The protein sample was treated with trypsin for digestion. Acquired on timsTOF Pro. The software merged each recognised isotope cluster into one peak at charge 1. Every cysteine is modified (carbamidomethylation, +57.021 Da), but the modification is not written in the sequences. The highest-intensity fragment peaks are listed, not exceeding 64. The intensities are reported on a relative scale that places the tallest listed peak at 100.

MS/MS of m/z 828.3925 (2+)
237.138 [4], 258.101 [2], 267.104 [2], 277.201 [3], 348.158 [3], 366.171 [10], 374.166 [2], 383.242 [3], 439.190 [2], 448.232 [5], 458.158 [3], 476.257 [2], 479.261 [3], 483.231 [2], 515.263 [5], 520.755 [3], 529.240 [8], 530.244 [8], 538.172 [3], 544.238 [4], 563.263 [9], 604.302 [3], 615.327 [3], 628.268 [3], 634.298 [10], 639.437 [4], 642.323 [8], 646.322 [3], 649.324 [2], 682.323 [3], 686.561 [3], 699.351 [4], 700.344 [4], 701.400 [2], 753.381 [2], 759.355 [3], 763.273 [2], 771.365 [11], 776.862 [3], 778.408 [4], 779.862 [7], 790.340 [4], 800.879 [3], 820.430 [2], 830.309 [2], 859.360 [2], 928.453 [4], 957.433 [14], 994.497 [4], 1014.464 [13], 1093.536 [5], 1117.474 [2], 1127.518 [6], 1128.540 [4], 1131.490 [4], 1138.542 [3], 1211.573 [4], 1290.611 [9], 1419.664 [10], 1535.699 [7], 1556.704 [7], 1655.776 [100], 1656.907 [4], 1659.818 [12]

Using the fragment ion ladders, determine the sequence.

Precursor at m/z 828.3925 and 2+, hence neutral mass 1654.770 Da.

Series: y; read from: C-terminus; start: water plus a proton (19.018):
y(n) 448.232: +429.214 = residues not identified by this step
y(n) 563.263: +115.031 = D
y(n) 634.298: +71.035 = A
y(n) 771.365: +137.067 = H
y(n) 957.433: +186.068 = W
y(n) 1014.464: +57.031 = G
y(n) 1290.611: +276.147 = a gap consistent with L/I + Y
y(n) 1419.664: +129.053 = E
y(n) 1556.704: +137.040 = H
Gap between the last y ion and the whole peptide (MH+): 99.07 = V

b-ion series, N-terminus onward, starting at 1.007 (a proton):
b2 237.138: +236.131 = a gap consistent with H + V
b3 366.171: +129.033 = E
b4 529.240: +163.069 = Y
b5 642.323: +113.083 = L/I
b6 699.351: +57.028 = G
b(n) 1093.536: +394.185 = residues not identified by this step

Partial sequence: VHEYLGWHAD[429.214 Da]. I and L are not distinguished.

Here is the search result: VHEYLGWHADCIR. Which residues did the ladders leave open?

The gap of 429.214 is C(cam)IR, calculated 429.216.
Whole peptide: calculated 1654.767 Da, measured 1654.770.

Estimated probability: 99%
Peak assignments:
y(3): 448.232
y(4): 563.263
y(5): 634.298
y(6): 771.365
y(7): 957.433
y(8): 1014.464
y(10): 1290.611
y(11): 1419.664
y(12): 1556.704
b(2): 237.138
b(3): 366.171
b(4): 529.240
b(5): 642.323
b(6): 699.351
b(9): 1093.536
precursor: 1655.776